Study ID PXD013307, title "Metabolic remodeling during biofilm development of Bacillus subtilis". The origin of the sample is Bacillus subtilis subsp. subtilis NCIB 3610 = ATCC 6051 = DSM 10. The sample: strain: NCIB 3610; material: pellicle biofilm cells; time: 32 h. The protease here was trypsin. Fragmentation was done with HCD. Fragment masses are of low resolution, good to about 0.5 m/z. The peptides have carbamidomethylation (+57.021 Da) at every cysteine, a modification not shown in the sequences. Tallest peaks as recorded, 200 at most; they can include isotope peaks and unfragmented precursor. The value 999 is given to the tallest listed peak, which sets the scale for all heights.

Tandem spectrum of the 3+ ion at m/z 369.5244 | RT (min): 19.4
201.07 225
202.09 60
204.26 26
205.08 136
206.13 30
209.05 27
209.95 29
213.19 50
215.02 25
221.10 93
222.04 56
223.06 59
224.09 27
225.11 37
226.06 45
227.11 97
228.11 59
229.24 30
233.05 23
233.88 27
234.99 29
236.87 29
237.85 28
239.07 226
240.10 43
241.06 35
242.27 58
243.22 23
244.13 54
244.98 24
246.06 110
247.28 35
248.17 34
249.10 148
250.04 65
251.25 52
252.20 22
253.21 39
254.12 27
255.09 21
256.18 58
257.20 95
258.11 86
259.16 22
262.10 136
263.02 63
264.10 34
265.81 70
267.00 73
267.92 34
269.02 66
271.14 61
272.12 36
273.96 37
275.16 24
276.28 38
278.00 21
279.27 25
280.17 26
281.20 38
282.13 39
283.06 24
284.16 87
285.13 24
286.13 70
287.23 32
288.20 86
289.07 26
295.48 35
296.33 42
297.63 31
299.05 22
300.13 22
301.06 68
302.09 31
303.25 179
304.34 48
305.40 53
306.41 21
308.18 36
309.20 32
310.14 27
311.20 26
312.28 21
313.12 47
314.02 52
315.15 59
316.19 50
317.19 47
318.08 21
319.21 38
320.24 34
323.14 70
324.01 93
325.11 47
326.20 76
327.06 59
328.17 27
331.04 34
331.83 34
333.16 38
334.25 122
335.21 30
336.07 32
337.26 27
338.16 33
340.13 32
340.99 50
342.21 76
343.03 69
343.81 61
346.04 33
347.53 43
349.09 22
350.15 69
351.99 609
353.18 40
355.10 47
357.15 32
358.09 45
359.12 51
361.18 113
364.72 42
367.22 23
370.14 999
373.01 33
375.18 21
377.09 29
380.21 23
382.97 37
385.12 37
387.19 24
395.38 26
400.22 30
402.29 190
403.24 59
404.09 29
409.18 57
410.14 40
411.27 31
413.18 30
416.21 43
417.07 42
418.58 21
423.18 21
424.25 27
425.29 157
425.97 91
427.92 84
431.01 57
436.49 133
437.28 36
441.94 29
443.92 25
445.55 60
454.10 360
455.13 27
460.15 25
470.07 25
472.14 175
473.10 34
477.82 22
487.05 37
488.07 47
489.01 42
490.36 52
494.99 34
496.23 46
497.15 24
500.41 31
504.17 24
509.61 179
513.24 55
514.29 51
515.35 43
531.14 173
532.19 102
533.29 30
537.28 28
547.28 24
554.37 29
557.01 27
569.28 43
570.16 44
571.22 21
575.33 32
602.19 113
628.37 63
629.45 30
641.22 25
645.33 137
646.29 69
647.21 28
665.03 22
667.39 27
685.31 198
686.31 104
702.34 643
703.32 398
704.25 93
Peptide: AEGFGNEVKR
Estimated confidence: high
Formula: C47H75N15O16; Error: -0.2 ppm; Precursor neutral mass: 1105.551 Da
Fragment annotation: 303.25 y_2+ +KR; 402.29 y_3+ +V; 645.33 y_5+ +NE; 323.14 y_5++; 702.34 y_6+ +G; 351.99 y_6++; 425.29 y_7++ +F; 454.10 y_8++ +G; 201.07 b_2+ +AE; 286.13 y_2-NH3+; 403.24 y_3+ 13C; 646.29 y_5+ 13C